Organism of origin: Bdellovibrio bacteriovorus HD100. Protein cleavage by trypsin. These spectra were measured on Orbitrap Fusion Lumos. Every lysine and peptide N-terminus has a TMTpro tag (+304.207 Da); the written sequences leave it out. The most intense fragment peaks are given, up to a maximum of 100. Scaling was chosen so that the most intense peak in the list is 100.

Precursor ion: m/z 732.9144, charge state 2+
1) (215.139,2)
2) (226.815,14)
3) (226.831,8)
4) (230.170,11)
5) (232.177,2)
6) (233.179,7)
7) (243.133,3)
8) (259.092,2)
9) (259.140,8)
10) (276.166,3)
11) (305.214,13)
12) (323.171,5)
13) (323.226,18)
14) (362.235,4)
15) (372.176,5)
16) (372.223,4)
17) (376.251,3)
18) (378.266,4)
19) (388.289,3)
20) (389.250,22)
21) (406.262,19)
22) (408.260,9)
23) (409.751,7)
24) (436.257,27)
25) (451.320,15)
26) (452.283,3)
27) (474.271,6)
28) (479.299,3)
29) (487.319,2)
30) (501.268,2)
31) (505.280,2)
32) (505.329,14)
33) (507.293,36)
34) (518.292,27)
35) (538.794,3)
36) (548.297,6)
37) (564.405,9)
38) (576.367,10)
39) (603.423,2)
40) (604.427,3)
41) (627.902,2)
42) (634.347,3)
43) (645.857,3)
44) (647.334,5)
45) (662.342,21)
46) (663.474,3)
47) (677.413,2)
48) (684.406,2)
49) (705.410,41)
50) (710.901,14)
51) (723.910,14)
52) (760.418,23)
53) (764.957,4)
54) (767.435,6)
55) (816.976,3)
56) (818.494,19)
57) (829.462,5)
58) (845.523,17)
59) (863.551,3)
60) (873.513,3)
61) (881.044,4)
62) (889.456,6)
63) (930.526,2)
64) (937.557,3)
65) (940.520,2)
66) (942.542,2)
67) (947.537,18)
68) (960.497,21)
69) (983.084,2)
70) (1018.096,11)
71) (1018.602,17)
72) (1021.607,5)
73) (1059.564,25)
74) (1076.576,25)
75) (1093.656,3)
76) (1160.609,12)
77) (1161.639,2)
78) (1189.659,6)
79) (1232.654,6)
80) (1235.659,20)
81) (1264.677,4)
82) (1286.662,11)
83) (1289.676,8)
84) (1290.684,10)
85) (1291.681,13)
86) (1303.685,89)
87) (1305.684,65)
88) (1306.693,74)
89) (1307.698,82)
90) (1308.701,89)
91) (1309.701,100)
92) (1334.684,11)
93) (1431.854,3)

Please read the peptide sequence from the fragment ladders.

For the precursor at m/z 732.9144 in charge state 2+, the neutral mass is 1463.814 Da.

y ladder (C-terminus first), start = water + proton (19.018):
y2 276.166: +257.148 = a mass that would fit R + T
y3 389.250: +113.084 = L/I
y4 518.292: +129.042 = E
y5 647.334: +129.042 = E
y6 760.418: +113.084 = L/I
y7 889.456: +129.038 = E
y8 960.497: +71.041 = A
y9 1059.564: +99.067 = V
Interval from the last y ion to the full peptide (MH+): 405.26 = T with the terminal +304.21

b series, N-terminal residue first, counted from a proton (1.007):
b1 406.262: +405.255 = T with the terminal +304.21
b2 505.329: +99.067 = V
b3 576.367: +71.038 = A
b4 705.410: +129.043 = E
b5 818.494: +113.084 = L/I
b6 947.537: +129.043 = E
b7 1076.576: +129.039 = E
b8 1189.659: +113.083 = L/I
From the end of the b ladder to the whole peptide (MH+, less water): 257.15 = a mass that would fit R + T

Partial sequence: TVAELEEL[gap 257.148]. Any L could be I.

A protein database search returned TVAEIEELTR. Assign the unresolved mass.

Gap 257.148 -> TR (257.149)
The whole peptide comes to 1463.816 Da, against 1463.814 measured.

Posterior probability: 0.99
Annotation:
b4	705.41
y4	518.29
b7	1076.58
y9	1059.56
y6	760.42
y3	389.25
y8	960.50
b5	818.49
b1	406.26
b6	947.54
p-H2O++	723.91
b2	505.33
intact tag	305.21
b3	576.37
y2-NH3	259.14
b8	1189.66
y7	889.46
EIE internal	372.18
y5	647.33
a1	378.27
y3-NH3	372.22
y2	276.17
b2-H2O	487.32
a4	677.41
y4-NH3	501.27